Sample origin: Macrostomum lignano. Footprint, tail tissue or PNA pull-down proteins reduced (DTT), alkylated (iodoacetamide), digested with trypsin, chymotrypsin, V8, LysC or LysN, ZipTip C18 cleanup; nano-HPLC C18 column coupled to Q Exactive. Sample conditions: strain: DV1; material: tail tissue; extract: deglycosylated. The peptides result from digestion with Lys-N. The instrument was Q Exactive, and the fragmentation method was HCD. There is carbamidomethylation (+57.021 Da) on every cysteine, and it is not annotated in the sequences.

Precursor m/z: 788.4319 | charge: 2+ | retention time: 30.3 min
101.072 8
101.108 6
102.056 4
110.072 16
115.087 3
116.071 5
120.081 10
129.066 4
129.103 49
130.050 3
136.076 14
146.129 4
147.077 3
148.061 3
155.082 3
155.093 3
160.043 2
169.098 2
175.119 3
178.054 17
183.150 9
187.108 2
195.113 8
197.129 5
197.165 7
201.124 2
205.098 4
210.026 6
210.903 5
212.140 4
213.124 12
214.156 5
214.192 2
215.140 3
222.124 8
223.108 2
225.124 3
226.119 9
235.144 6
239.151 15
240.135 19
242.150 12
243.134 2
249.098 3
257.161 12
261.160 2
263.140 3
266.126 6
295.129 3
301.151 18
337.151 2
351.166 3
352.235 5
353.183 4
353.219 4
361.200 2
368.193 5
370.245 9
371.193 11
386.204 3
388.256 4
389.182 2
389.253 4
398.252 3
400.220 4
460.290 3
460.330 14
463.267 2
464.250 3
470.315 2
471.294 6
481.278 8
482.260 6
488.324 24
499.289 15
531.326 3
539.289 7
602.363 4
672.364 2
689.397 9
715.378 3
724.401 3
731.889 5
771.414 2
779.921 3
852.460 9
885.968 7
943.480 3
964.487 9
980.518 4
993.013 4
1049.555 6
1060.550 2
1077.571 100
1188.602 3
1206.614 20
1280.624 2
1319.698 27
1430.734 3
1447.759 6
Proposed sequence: KQLEPQYSAAATRL
Certainty: very high, 99%
Precursor error: +4.8 ppm | Bonds covered: 11 of 13
Interpreted peaks: 389.253 y3, 460.290 y4, 531.326 y5, 602.363 y6, 689.397 y7, 852.460 y8, 980.518 y9, 1077.571 y10, 539.289 y10++, 1206.614 y11, 1319.698 y12, 1447.759 y13, 257.161 b2, 370.245 b3, 499.289 b4, 724.401 b6, 672.364 y7-NH3, 1060.550 y10-NH3, 1188.602 y11-H2O, 1430.734 y13-NH3, 715.378 y13-H2O++, 239.151 b2-H2O, 240.135 b2-NH3, 352.235 b3-H2O, 353.219 b3-NH3, 481.278 b4-H2O, 482.260 b4-NH3, 101.108 a1, 471.294 a4, 779.921 prec-NH3++, 214.156 int. QL-CO, 215.140 int. LE-CO, 225.124 int. LE-H2O, 226.119 int. PQ, 242.150 int. QL, 243.134 int. LE, 301.151 int. SAAA, 353.183 int. QLE-H2O, 371.193 int. QLE, 389.182 int. PQY, 101.072 Q immonium, 102.056 E immonium, 136.076 Y immonium